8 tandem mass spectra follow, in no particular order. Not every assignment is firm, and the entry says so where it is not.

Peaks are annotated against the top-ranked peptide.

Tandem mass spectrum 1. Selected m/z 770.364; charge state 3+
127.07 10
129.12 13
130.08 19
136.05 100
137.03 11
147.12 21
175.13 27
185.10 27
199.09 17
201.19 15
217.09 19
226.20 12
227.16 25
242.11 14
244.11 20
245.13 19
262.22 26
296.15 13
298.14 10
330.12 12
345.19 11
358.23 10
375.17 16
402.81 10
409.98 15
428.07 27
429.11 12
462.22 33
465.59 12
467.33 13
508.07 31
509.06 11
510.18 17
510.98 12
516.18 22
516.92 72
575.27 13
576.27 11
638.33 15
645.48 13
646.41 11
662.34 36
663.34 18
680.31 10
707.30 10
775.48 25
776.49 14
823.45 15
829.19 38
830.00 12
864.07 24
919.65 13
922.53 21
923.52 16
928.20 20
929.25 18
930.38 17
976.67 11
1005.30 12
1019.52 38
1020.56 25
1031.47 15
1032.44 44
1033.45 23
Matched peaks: y1-18 at 129.12, y1-17 at 130.08, y1 at 147.12, a2 at 175.13, b2-18 at 185.10, b3-18 at 242.11, y2-18 at 244.11, y2 at 262.22, y3-17 at 358.23, y3 at 375.17, y4 at 462.22, y5 at 575.27, y6 at 662.34, y6 13C at 663.34, y7 at 775.48, y7 13C at 776.49, y15^2 at 829.19, y8 at 922.53, y17-98^2 at 928.20, y9 at 1019.52, y9 13C at 1020.56
Best candidate: DSGPES[Phospho]PGRTPEPFLSLSLDK
Match confidence: 55%
Other candidates: DS[Phospho]GPESPGRTPEPFLSLSLDK (35%)

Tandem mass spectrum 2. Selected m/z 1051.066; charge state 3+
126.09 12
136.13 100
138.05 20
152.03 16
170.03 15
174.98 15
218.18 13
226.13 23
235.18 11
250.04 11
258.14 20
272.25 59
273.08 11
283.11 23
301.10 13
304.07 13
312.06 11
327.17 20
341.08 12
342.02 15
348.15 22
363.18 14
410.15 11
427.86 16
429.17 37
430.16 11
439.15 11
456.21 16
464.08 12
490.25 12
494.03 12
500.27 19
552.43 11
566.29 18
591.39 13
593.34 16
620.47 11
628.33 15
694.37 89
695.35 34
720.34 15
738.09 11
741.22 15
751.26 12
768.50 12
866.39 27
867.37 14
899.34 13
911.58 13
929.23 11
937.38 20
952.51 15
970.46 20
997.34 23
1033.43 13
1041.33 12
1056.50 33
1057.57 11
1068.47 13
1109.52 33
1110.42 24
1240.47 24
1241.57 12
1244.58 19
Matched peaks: no assignments
Best candidate: no confident match

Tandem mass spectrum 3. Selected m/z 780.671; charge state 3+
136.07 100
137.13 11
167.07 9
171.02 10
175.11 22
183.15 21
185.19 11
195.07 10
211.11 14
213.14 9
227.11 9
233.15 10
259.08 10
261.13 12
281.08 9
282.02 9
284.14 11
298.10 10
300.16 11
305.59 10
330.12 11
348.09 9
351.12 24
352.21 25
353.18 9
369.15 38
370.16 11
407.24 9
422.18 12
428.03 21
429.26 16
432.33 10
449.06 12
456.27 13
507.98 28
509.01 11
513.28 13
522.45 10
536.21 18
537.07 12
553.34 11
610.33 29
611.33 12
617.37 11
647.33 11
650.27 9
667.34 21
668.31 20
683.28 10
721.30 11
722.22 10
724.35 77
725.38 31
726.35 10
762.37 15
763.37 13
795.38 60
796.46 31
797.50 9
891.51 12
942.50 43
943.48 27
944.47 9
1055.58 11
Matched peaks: y1 at 175.11, b2-98 at 183.15, y3^2 at 185.19, b2 at 281.08, b4-98 or y3-18 at 351.12, y3-17 at 352.21, y3 at 369.15, y3 13C at 370.16, y4 at 456.27, y5 at 513.28, y6 at 610.33, y6 13C at 611.33, b7-98 or y7-17 at 650.27, y7 at 667.34, y8 at 724.35, y8 13C at 725.38, y9 at 795.38, y9 13C at 796.46, y10 at 942.50, y10 13C at 943.48, y11 at 1055.58
Best candidate: IS[Phospho]PAPSDSS[Phospho]PGELFAGGPGSPPR
Match confidence: 70%
Other candidates: IS[Phospho]PAPSDS[Phospho]SPGELFAGGPGSPPR (15%); ISPAPSDS[Phospho]S[Phospho]PGELFAGGPGSPPR (5%)

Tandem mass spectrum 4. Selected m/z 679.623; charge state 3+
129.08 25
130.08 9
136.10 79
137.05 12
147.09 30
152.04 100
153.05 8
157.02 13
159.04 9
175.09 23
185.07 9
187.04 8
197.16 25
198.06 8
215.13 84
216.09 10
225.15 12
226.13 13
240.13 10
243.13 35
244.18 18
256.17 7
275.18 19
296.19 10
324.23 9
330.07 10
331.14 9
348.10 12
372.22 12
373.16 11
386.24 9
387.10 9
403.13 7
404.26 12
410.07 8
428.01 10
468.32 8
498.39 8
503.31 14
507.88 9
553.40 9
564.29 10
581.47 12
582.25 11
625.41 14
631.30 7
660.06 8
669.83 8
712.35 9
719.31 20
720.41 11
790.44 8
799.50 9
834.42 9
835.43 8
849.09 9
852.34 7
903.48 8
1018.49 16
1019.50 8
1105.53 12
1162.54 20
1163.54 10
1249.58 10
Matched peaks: y1-18 at 129.08, y1 at 147.09, a2 at 215.13, b2-18 at 225.15, b2 at 243.13, y2 at 275.18, b3-18 at 324.23, y3-18 at 386.24, y3 at 404.26, b5-18 at 498.39, y4 at 503.31, y14^3 at 507.88, b12-98^2 or y10-98^2 at 553.40, y12-98^2 at 625.41, b13^2 at 660.06, y14-98^2 at 712.35, y6 at 719.31, y6 13C at 720.41, y16-98^2 at 799.50, y7 at 834.42, y17-98^2 at 849.09, y8-98 at 903.48, y9-98 or b11-18 at 1018.49, y10-98 or b12-98 at 1105.53, y11-98 at 1162.54, y11-98 13C at 1163.54, y12-98 at 1249.58
Best candidate: ELVSSSSSGSDS[Phospho]DSEVEKK
Match confidence: 90%
Mods: phosphorylation on S12; Chemical formula: C77H130N21O41P

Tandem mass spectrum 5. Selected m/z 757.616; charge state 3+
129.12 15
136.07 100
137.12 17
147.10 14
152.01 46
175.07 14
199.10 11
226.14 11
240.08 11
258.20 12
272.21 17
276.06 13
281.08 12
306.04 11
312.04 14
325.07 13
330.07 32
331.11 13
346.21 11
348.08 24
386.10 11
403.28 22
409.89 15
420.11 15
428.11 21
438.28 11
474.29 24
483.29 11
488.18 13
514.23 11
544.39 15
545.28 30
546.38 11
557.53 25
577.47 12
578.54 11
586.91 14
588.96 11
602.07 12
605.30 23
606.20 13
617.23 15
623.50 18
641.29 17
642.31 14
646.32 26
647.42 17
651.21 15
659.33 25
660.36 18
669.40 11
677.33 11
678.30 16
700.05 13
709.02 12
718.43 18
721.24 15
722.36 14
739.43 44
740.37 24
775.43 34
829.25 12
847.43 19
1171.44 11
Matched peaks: y1-18 at 129.12, y1 at 147.10, a2 at 175.07, y3-17 at 258.20, y4 at 346.21, y5 at 403.28, y6 at 474.29, b4 at 488.18, y7 at 545.28, y7 13C at 546.38, b5 at 617.23, y8 at 646.32, b12-98^2 at 700.05, b6 at 718.43, y9 at 775.43, b7 at 847.43
Best candidate: SDREETES[Phospho]S[Phospho]EGEETAAGAGAK
Match confidence: 80%
Other candidates: SDREET[Phospho]ES[Phospho]SEGEETAAGAGAK (5%); SDREET[Phospho]ESS[Phospho]EGEETAAGAGAK (5%)

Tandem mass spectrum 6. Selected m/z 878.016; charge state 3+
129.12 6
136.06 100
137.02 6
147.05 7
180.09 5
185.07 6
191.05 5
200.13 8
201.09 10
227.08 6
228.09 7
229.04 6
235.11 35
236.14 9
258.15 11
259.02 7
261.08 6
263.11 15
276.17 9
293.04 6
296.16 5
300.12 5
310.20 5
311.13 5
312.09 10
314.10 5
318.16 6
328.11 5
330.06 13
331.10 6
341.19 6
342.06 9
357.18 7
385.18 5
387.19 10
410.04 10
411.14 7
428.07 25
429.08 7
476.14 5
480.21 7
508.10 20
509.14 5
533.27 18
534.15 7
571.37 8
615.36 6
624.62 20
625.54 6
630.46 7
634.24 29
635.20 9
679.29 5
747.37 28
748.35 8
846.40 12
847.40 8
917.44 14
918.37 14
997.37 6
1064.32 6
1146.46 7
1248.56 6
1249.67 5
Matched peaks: y1-18 at 129.12, imm(Y) at 136.06, y1 at 147.05, a2 at 235.11, y2-18 at 258.15, b2 at 263.11, y2 at 276.17, y3-18 at 387.19, y4 at 476.14, y5 at 533.27, y5 13C at 534.15, y6 at 634.24, y6 13C at 635.20, b12-98^2 at 679.29, y7 at 747.37, y7 13C at 748.35, y8 at 846.40, y8 13C at 847.40, y9 at 917.44
Best candidate: YVEDTDGS[Phospho]S[Phospho]PEDLM[Oxidation]AVLTGAEEK
Match confidence: 55%
Other candidates: YVEDT[Phospho]DGSS[Phospho]PEDLM[Oxidation]AVLTGAEEK (30%); YVEDT[Phospho]DGS[Phospho]SPEDLM[Oxidation]AVLTGAEEK (5%)

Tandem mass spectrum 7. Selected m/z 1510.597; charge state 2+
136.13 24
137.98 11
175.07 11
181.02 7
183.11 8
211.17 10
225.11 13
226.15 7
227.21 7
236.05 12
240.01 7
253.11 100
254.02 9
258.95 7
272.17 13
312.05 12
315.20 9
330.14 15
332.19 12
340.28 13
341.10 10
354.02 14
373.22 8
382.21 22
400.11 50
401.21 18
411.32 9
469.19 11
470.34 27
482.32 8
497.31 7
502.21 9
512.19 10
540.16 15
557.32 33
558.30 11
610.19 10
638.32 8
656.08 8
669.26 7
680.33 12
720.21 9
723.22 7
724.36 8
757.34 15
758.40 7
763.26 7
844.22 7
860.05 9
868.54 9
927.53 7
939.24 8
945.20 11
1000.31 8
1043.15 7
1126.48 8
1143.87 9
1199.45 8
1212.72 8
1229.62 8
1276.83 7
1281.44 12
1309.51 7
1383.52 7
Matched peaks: no assignments
Best candidate: unassigned

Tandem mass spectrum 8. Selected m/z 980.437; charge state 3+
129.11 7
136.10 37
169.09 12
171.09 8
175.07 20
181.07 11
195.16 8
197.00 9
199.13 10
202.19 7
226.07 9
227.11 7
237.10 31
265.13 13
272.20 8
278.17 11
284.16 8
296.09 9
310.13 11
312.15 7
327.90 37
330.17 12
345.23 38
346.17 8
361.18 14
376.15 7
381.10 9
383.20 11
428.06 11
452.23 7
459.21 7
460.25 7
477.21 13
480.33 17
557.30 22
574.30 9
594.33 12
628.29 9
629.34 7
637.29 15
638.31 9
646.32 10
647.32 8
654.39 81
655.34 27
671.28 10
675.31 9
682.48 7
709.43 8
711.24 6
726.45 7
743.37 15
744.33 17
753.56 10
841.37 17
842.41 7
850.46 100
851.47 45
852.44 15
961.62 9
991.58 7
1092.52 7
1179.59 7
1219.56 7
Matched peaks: imm(Y) at 136.10, y1 at 175.07, a2 at 237.10, b2 at 265.13, y6^2 at 327.90, y3 at 345.23, b3-18 at 376.15, b4-98 at 477.21, y5 at 557.30, b5-98 at 574.30, b10^2 at 594.33, y6-17 at 637.29, y6 at 654.39, y6 13C at 655.34, b6-98 at 671.28, y7 at 753.56, y8 at 850.46, y8 13C at 851.47, y10 at 1092.52, y11 at 1179.59
Best candidate: TYET[Phospho]PPPS[Phospho]PGLDPTFSNQPVPPDAVR
Match confidence: 80%
Other candidates: TYETPPPSPGLDPT[Phospho]FS[Phospho]NQPVPPDAVR (5%)

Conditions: This sample is of Mus musculus origin. MS used: Orbitrap Fusion Lumos. Fragment masses are of low resolution, good to about 0.5 m/z.